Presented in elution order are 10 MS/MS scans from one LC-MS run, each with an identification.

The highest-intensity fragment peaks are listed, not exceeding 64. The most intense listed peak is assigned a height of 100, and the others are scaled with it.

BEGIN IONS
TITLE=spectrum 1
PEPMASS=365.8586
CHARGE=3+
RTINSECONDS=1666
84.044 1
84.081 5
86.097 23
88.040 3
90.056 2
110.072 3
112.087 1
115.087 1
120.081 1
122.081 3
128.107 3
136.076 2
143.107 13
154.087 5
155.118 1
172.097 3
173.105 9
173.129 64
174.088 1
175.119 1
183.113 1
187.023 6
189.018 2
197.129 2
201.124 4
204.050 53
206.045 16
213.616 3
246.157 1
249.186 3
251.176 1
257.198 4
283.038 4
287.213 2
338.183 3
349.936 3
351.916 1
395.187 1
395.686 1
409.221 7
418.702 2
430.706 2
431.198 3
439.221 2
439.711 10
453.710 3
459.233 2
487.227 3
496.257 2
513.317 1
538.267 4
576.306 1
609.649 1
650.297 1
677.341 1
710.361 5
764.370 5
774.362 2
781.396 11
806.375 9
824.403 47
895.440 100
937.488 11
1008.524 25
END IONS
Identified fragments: 84.044 [imm. E-H2O]; 86.097 [imm. L/I]; 90.056 [y1]; 112.087 [imm. R-NH3]; 136.076 [imm. Y]; 173.129 [a2]; 183.113 [b2-H2O]; 201.124 [b2]; 246.157 [y2]; 409.221 [y3]; 439.221 [y7-H2O^2]; 439.711 [y7-NH3^2]; 487.227 [int NSRE]; 496.257 [y8-NH3^2]; 538.267 [y4]; 677.341 [y5-NH3]; 764.370 [y6-NH3]; 781.396 [y6]; 895.440 [y7]; 1008.524 [y8]
Possible sequences: {"SLNSREYRA": 0.99}
Molecular formula: C45H74N16O16
Backbone bonds with an ion: 7 of 8
Residues the ladder does not order: S4-R5

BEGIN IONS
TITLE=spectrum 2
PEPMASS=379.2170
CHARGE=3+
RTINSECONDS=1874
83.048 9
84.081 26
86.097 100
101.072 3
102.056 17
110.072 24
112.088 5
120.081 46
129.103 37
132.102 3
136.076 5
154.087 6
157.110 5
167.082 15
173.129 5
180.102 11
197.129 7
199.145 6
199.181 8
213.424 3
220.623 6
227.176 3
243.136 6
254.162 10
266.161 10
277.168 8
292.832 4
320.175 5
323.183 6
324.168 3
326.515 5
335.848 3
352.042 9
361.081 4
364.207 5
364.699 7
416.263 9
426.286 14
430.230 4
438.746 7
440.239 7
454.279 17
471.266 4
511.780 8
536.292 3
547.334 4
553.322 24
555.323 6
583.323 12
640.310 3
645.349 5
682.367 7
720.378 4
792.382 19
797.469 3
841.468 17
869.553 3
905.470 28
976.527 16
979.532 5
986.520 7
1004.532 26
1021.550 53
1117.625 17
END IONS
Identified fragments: 86.097 [imm. L/I]; 101.072 [imm. Q]; 102.056 [imm. E]; 110.072 [imm. H]; 112.088 [imm. R-NH3]; 132.102 [y1]; 243.136 [y2-NH3]; 254.162 [b2]; 277.168 [y4^2]; 323.183 [b3-H2O]; 324.168 [b3-NH3]; 416.263 [y3]; 426.286 [a4]; 430.230 [b7-NH3^2]; 438.746 [b7^2]; 454.279 [b4]; 536.292 [y4-NH3]; 553.322 [y4]; 583.323 [b5]; 682.367 [y5]; 720.378 [b6]; 979.532 [y8]; 986.520 [b8-H2O]; 1004.532 [b8]
Possible sequences: {"RPSLEHRQL": 0.99}
Molecular formula: C48H82N18O14
Backbone bonds with an ion: 7 of 8
Residues the ladder does not order: S3-L4

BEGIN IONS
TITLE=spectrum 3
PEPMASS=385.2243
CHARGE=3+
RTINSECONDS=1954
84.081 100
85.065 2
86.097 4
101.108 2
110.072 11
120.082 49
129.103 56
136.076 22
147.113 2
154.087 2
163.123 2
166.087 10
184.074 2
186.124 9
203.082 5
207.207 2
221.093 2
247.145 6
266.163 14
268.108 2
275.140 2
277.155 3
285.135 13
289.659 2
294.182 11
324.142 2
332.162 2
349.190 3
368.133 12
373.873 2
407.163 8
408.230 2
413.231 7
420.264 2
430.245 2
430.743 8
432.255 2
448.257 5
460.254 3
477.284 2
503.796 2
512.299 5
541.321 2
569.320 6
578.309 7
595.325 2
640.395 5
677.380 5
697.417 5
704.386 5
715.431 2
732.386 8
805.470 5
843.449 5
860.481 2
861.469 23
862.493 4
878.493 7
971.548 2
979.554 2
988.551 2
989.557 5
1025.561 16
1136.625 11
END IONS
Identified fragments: 84.081 [imm. K-NH3]; 101.108 [a1]; 110.072 [imm. H]; 120.082 [imm. F]; 136.076 [imm. Y]; 166.087 [y1]; 275.140 [b2-NH3]; 277.155 [y2-NH3]; 289.659 [y4^2]; 294.182 [y2]; 332.162 [b3-NH3]; 349.190 [b3]; 413.231 [y3-H2O]; 430.743 [b7^2]; 448.257 [int YGKV]; 460.254 [b4-NH3]; 477.284 [b4]; 512.299 [int KVFH]; 578.309 [y4]; 677.380 [y5]; 805.470 [y6]; 843.449 [b7-NH3]; 860.481 [b7]; 862.493 [y7]; 971.548 [b8-NH3]; 1025.561 [y8]
Possible sequences: {"KYGKVFHKF": 0.99}
Molecular formula: C58H84N14O11
Backbone bonds with an ion: 7 of 8
Residues the ladder does not order: F6-H7

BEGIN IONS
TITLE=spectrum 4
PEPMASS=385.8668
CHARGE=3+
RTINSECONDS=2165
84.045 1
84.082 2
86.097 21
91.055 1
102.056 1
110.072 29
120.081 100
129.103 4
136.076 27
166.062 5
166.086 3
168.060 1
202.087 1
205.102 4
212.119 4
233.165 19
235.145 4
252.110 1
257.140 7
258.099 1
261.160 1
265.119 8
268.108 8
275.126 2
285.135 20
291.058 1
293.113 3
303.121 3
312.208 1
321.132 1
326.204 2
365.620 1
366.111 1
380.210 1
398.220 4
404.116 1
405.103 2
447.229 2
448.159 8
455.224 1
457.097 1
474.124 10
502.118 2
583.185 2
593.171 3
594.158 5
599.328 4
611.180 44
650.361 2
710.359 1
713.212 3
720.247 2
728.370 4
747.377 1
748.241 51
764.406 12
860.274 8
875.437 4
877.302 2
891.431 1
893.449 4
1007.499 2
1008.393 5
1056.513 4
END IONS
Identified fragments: 84.045 [imm. E-H2O]; 84.082 [imm. K-NH3]; 102.056 [imm. E]; 120.081 [imm. F]; 136.076 [imm. Y]; 166.086 [y1]; 212.119 [y3^2]; 235.145 [a2]; 447.229 [y7^2]; 650.361 [y5]; 747.377 [y6-NH3]; 764.406 [y6]; 875.437 [y7-H2O]; 893.449 [y7]; 1056.513 [y8]
Possible sequences: {"VYENAREKF": 0.99}
Molecular formula: C52H78N14O16
Backbone bonds with an ion: 6 of 8
Residues the ladder does not order: A5-R6, E7-K8

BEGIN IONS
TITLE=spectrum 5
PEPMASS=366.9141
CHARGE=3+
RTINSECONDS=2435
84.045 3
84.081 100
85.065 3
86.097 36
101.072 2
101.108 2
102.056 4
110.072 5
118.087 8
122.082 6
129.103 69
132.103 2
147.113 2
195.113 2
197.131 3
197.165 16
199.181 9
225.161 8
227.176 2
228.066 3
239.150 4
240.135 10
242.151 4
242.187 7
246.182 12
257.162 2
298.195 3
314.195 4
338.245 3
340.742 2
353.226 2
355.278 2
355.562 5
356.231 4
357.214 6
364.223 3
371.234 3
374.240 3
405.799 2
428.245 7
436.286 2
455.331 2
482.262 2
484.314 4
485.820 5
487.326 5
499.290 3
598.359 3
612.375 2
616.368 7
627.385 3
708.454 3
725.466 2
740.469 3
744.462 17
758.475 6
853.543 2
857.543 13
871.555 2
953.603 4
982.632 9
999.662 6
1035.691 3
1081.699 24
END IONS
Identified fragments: 84.045 [imm. E-H2O]; 84.081 [imm. K-NH3]; 86.097 [imm. L/I]; 101.072 [imm. Q]; 101.108 [a1]; 102.056 [imm. E]; 118.087 [y1]; 225.161 [b2-NH3]; 242.187 [b2]; 246.182 [y2]; 298.195 [b5-NH3^2]; 338.245 [b3-NH3]; 356.231 [y3-H2O]; 357.214 [y3-NH3]; 364.223 [y6-NH3^2]; 374.240 [y3]; 484.314 [int ILKE]; 485.820 [y8^2]; 487.326 [y4]; 499.290 [int KELQ]; 598.359 [y5-H2O]; 616.368 [y5]; 744.462 [y6]; 853.543 [b7]; 857.543 [y7]; 953.603 [y8-NH3]
Possible sequences: {"KILKELQKV": 0.99}
Molecular formula: C51H95N13O13
Backbone bonds with an ion: 8 of 8
Residues the ladder does not order: none

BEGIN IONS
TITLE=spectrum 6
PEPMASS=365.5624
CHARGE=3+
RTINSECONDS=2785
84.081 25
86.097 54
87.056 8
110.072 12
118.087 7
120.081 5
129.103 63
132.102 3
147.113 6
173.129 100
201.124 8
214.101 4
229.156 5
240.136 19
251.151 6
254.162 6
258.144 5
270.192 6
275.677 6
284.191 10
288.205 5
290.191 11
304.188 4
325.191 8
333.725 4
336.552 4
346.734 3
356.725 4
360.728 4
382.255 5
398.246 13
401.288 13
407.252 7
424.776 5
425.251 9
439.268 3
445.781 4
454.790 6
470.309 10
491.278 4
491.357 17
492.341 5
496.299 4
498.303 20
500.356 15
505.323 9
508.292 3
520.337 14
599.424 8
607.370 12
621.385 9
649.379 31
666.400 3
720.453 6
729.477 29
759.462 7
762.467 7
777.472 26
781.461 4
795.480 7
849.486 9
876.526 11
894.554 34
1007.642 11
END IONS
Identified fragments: 84.081 [imm. K-NH3]; 86.097 [imm. L/I]; 110.072 [imm. H]; 118.087 [y1]; 173.129 [a2]; 201.124 [b2]; 229.156 [y2-NH3]; 304.188 [b5^2]; 336.552 [y8^3]; 360.728 [b6^2]; 407.252 [int LRH]; 425.251 [b7^2]; 439.268 [y7-NH3^2]; 470.309 [b4]; 508.292 [int HLEK]; 520.337 [int LLRH]; 607.370 [b5]; 720.453 [b6]; 781.461 [y6]; 849.486 [b7]; 894.554 [y7]; 1007.642 [y8]
Possible sequences: {"SLLRHLEKV": 0.99}
Molecular formula: C49H87N15O13
Backbone bonds with an ion: 8 of 8
Residues the ladder does not order: none

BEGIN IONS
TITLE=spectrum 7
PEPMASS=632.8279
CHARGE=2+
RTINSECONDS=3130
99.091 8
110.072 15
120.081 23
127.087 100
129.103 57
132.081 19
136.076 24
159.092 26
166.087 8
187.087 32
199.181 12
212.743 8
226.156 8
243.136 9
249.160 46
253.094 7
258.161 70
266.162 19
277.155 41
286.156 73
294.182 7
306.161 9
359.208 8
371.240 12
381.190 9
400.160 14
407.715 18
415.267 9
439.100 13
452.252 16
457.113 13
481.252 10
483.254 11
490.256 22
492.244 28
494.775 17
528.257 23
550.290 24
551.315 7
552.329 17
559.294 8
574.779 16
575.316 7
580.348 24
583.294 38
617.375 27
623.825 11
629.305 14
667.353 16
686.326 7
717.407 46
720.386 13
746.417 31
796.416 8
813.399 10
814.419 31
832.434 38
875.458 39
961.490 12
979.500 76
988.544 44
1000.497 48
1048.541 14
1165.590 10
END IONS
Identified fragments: 110.072 [imm. H]; 120.081 [imm. F]; 159.092 [imm. W]; 166.087 [y1]; 253.094 [int DH]; 258.161 [a2]; 266.162 [int HK]; 277.155 [y2-NH3]; 286.156 [b2]; 294.182 [y2]; 359.208 [y6^2]; 381.190 [int DHK]; 400.160 [int FDH]; 407.715 [y7-H2O^2]; 415.267 [int KTGK]; 452.252 [y4]; 481.252 [y8-H2O^2]; 490.256 [y8^2]; 528.257 [int FDHK]; 550.290 [b9^2]; 574.779 [y9-NH3^2]; 580.348 [y5]; 583.294 [y9^2]; 623.825 [precursor-H2O^2]; 717.407 [y6]; 813.399 [b6]; 814.419 [y7-H2O]; 832.434 [y7]; 961.490 [y8-H2O]; 979.500 [y8]; 1165.590 [y9]
Possible sequences: {"VWFDHKTGKF": 0.99}
Molecular formula: C62H85N15O14
Backbone bonds with an ion: 8 of 9
Residues the ladder does not order: T7-G8

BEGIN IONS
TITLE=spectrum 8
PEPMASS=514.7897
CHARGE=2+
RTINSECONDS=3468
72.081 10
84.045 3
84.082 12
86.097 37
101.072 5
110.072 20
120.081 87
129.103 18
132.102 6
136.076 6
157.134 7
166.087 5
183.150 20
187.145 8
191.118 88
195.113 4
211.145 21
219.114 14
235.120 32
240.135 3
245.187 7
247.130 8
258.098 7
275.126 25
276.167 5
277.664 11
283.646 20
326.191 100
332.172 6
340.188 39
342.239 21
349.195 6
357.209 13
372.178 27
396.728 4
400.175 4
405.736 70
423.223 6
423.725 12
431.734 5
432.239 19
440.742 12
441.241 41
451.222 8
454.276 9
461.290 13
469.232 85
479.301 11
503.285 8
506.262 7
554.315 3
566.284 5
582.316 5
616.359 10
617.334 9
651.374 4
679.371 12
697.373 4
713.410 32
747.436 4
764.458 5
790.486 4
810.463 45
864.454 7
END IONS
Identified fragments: 86.097 [imm. L/I]; 110.072 [imm. H]; 120.081 [imm. F]; 132.102 [y1]; 191.118 [a2]; 219.114 [b2]; 245.187 [y2]; 332.172 [int PPH]; 342.239 [y3]; 357.209 [y6^2]; 372.178 [int PHH]; 405.736 [y7^2]; 461.290 [y4-H2O]; 469.232 [int PPHH]; 479.301 [y4]; 566.284 [int PPHHP]; 582.316 [int PHHPL]; 616.359 [y5]; 679.371 [int PPHHPL]; 713.410 [y6]; 810.463 [y7]
Possible sequences: {"AFPPHHPLI": 0.99}
Molecular formula: C51H73N13O10
Backbone bonds with an ion: 7 of 8
Residues the ladder does not order: A1-F2

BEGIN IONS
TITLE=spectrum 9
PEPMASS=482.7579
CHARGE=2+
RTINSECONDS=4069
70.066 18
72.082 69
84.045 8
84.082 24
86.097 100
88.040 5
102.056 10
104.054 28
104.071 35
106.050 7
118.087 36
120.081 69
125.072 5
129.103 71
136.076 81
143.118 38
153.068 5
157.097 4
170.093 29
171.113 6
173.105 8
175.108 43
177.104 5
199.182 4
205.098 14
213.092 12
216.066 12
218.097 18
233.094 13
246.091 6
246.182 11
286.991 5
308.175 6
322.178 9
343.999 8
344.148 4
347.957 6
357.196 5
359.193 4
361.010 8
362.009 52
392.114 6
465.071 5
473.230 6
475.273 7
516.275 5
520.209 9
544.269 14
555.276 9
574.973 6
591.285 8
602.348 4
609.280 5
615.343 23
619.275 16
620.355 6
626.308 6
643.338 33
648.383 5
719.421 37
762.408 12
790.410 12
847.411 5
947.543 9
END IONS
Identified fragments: 72.082 [imm. V]; 104.054 [imm. M]; 118.087 [y1]; 120.081 [imm. F]; 157.097 [y2-H2O]; 175.108 [y2]; 218.097 [a2]; 246.091 [b2]; 322.178 [y3]; 473.230 [b4]; 516.275 [a5]; 544.269 [b5]; 615.343 [a6]; 626.308 [b6-NH3]; 643.338 [b6]; 648.383 [y6]; 719.421 [y7]; 762.408 [a7]; 790.410 [b7]
Possible sequences: {"NMARAVFGV": 0.99}
Molecular formula: C42H69N13O11S
Backbone bonds with an ion: 7 of 8
Residues the ladder does not order: N1-M2

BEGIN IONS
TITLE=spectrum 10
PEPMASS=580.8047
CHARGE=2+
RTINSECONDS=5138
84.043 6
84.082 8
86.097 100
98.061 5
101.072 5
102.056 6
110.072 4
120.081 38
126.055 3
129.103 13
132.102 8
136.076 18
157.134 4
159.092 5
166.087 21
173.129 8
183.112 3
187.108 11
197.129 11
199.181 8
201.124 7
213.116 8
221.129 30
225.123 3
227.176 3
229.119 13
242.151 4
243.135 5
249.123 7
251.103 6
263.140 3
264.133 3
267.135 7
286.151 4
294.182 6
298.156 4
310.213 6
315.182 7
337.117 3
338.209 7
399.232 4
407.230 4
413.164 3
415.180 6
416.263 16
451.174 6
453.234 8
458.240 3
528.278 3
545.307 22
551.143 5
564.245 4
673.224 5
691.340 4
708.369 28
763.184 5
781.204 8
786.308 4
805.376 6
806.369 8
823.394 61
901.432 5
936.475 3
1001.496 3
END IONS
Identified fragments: 84.043 [a1]; 86.097 [imm. L/I]; 101.072 [imm. Q]; 102.056 [imm. E]; 132.102 [y1]; 136.076 [imm. Y]; 197.129 [a2]; 199.181 [int LI-CO]; 201.124 [int ID-CO]; 225.123 [b2]; 227.176 [int LI]; 229.119 [int ID]; 242.151 [y2-H2O]; 243.135 [y2-NH3]; 286.151 [int ER]; 310.213 [a3]; 338.209 [b3]; 399.232 [y3-NH3]; 416.263 [y3]; 453.234 [b4]; 528.278 [y4-NH3]; 545.307 [y4]; 564.245 [int DYER]; 691.340 [y5-NH3]; 708.369 [y5]; 805.376 [y6-H2O]; 806.369 [y6-NH3]; 823.394 [y6]; 901.432 [b7]; 936.475 [y7]
Possible sequences: {"(pyro)-QLIDYERQL": 0.99}
Molecular formula: C52H81N13O17
Backbone bonds with an ion: 7 of 8
Residues the ladder does not order: Q1-L2

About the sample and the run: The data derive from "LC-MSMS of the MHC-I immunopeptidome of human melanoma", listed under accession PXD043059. The sample material stems from Homo sapiens. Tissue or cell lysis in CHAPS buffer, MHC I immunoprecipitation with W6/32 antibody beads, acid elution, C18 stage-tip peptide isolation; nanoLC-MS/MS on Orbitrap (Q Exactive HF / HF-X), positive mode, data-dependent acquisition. The sample: extract: MHC class I immunoprecipitated peptides. No protease was used to prepare these peptides.